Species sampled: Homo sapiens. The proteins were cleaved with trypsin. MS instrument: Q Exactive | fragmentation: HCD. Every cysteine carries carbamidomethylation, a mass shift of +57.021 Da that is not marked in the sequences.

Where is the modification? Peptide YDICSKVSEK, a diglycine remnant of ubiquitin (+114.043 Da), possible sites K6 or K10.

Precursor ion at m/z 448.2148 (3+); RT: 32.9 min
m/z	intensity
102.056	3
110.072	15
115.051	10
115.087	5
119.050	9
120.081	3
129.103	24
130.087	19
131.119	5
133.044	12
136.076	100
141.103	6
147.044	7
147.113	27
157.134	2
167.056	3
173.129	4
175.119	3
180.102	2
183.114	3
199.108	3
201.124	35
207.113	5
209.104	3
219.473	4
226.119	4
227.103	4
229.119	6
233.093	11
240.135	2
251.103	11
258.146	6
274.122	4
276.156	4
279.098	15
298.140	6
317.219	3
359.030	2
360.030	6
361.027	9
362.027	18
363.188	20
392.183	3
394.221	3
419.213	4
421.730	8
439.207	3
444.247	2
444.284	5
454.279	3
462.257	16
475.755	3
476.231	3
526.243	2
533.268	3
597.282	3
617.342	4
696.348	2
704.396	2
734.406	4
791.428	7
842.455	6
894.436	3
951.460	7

The residue carrying it is K6: YDICSK[+114.0429]VSEK. The signal assigned to y1 at 147.113, y3 at 363.188 and y4 at 462.257 is compatible with K6 and not with K10.

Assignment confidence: confident
Assignments:
mz,ion
147.113,y1
276.156,y2
363.188,y3
462.257,y4
704.396,y5
791.428,y6
951.460,y7
476.231,y7++
279.098,b2
392.183,b3
129.103,y1-H2O
130.087,y1-NH3
258.146,y2-H2O
444.247,y4-H2O
251.103,a2
201.124,int DI-CO
229.119,int DI
274.122,int IC
102.056,E immonium
133.044,C(cam) immonium
136.076,Y immonium